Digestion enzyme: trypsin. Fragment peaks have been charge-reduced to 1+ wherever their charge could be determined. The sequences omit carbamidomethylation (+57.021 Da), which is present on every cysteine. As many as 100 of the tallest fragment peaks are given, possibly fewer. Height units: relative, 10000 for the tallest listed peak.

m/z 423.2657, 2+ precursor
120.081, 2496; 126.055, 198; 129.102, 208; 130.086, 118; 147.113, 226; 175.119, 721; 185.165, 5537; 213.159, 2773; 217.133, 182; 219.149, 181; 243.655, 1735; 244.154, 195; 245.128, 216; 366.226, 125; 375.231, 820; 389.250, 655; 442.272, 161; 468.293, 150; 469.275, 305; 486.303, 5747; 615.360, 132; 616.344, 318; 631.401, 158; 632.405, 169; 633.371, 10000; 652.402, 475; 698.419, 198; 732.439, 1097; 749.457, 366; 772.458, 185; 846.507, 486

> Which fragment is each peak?
120.081 is imm. F, 175.119 is y1, 185.165 is a2, 213.159 is b2, 217.133 is int(FP-CO), 243.655 is y4++, 245.128 is int(FP), 389.250 is y3, 468.293 is y4-H2O, 469.275 is y4-NH3, 486.303 is y4, 615.360 is y5-H2O, 616.344 is y5-NH3, 633.371 is y5, 732.439 is y6

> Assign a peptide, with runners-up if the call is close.
LVFPTLR
Confidence: 95%